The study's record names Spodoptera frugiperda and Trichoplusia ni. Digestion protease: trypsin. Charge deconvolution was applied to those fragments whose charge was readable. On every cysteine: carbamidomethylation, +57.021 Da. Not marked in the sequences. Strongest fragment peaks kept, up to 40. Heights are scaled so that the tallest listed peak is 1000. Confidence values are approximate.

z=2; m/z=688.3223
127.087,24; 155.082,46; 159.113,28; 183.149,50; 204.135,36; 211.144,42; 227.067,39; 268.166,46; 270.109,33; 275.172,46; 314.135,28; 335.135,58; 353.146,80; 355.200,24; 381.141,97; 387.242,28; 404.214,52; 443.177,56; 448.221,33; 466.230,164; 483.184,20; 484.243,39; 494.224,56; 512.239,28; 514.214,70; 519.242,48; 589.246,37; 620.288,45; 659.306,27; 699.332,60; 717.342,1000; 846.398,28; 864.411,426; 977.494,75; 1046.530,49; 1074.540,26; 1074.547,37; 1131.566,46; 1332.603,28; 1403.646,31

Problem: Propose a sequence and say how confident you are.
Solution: EDGPLFPTDEAGK
Match confidence: very high, 99%

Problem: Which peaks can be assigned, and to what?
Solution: y7 = 717.342 | y8 = 864.411 | b4-H2O = 381.141 | y9 = 977.494 | int(PTDEA) = 514.214 | y7-H2O = 699.332 | b5-H2O = 494.224 | int(PTDE) = 443.177 | y4 = 404.214 | int(PL-CO) = 183.149 | y5 = 519.242 | int(GP) = 155.082 | y11 = 1131.566 | y3 = 275.172 | int(GPL) = 268.166 | y6 = 620.288 | int(PL) = 211.144 | b2-H2O = 227.067 | a5 = 484.243 | y10 = 1074.547 | y2 = 204.135 | int(DGP) = 270.109 | int(PTD) = 314.135 | y8-H2O = 846.398 | b5 = 512.239 | b6 = 659.306 | int(GP-CO) = 127.087

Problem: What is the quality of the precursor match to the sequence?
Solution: The calculated value is m/z 688.3224, and the resulting error is -0.2 ppm.

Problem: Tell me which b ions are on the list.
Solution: b5 and b6.

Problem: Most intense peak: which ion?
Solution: m/z 717.342 is assigned as y7, that is, the last 7 residues (PTDEAGK), charge 1+.

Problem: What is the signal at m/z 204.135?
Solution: The ion y2 gives the peak at m/z 204.135; it corresponds to the last 2 residues (GK), charge 1+.